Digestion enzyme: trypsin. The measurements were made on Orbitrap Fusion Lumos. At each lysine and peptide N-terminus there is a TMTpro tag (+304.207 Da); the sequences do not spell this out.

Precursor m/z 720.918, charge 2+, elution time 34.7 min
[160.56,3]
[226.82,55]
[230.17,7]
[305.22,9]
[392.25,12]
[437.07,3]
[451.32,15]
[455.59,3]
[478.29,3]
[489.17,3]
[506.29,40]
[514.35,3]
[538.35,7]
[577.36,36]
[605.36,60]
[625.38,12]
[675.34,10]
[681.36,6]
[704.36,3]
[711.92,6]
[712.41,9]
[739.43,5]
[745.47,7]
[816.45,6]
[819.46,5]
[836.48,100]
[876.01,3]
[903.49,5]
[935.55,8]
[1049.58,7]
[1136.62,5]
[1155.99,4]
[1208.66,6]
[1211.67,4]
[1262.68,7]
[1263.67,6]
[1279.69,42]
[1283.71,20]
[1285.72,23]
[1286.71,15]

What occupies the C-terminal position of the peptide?
Lysine, written K.

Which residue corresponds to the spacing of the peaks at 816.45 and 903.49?
For a gap of 87.04, the match is serine (S), with residue mass 87.03.

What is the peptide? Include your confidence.
SNVPNSSK [99%]

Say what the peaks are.
836.48 = y5 | 605.36 = b3 | 506.29 = b2 | 577.36 = a3 | 451.32 = y1 | 392.25 = b1 | 625.38 = y3 | 712.41 = precursor-NH3++ | 305.22 = cleaved tag | 935.55 = y6 | 1049.58 = y7 | 538.35 = y2 | 711.92 = precursor-H2O++ | 816.45 = b5 | 739.43 = y4 | 819.46 = y5-NH3 | 903.49 = b6 | 478.29 = a2

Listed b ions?
b1, b2, b3, b5 and b6.

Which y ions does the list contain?
y1, y2, y3, y4, y5, y6 and y7.

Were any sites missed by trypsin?
No missed cleavages.